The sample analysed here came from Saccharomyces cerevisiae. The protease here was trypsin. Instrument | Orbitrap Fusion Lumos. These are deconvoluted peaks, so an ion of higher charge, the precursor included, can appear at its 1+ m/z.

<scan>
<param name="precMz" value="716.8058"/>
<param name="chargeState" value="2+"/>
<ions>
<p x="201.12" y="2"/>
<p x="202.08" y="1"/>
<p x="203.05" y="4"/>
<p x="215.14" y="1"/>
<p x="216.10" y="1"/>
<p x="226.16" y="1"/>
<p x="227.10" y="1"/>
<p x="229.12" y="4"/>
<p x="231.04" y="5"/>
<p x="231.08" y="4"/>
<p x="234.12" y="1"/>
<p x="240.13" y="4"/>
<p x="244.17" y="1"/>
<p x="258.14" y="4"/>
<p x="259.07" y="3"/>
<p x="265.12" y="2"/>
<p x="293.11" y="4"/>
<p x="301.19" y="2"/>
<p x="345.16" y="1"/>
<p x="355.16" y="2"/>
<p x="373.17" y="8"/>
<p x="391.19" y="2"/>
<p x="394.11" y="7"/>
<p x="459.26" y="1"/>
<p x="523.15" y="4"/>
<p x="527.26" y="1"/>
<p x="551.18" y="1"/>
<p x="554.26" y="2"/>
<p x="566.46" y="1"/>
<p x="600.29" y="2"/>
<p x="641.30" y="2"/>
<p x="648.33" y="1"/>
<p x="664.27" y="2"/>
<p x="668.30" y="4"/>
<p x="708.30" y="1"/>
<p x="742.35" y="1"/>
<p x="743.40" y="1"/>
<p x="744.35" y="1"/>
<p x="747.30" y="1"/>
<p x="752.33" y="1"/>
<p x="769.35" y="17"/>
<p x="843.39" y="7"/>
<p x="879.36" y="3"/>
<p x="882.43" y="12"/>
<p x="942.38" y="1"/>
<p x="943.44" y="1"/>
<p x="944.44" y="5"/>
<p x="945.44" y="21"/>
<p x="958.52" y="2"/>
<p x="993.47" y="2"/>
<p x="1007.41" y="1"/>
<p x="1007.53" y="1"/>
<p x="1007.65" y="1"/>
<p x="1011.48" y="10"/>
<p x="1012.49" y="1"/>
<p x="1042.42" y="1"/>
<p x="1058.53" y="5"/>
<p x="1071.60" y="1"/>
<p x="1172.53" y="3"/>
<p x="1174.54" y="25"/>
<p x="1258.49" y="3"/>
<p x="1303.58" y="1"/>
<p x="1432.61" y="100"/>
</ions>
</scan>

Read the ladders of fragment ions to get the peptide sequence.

Precursor m/z 716.8058 at 2+ works out to 1431.597 Da neutral mass.

y series, C-terminal residue first, counted from water plus a proton (19.018):
y ion 391.19: +372.17 = possibly W + W
y ion 554.26: +163.07 = Y
y ion 668.30: +114.04 = N
y ion 769.35: +101.05 = T
y ion 882.43: +113.08 = L/I
y ion 1011.48: +129.05 = E
y ion 1174.54: +163.06 = Y
Last y ion to MH+: 258.06 = an unread stretch

For the b series, read from the N-terminus and start from a proton (1.007):
b ion 259.07: +258.06 = an unread stretch
b ion 551.18: +292.11 = a gap that fits E + Y (order open)
b ion 664.27: +113.09 = L/I
b ion 879.36: +215.09 = a gap that fits N + T, or Q + S (order open)
b ion 1042.42: +163.06 = Y
b ion 1258.49: +216.07 = a gap that fits D + T, or E + S (order open)
The gap from the last b ion to the whole peptide (MH+, less water) is 156.10, which corresponds to R

Reading, N- to C-terminus: [258.06]YELTNY[216.07]R (unresolved stretches are given as masses). Mass does not tell L from I, so L stands for either.

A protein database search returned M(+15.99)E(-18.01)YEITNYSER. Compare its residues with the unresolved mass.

- M(+15.99)E(-18.01): calculated 258.067, observed 258.06
- SE: calculated 216.075, observed 216.07
Its calculated mass is 1431.598 Da, and the precursor gives 1431.597.

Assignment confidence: fairly high, 90%
Peak assignments: y(3) (391.19), y(4) (554.26), y(5) (668.30), y(6) (769.35), y(7) (882.43), y(8) (1011.48), y(9) (1174.54), b(2) (259.07), b(4) (551.18), b(5) (664.27), b(7) (879.36), b(8) (1042.42), b(10) (1258.49), y(8)-H2O (993.47), b(6)-H2O (747.30), a(2) (231.08), precursor (1432.61)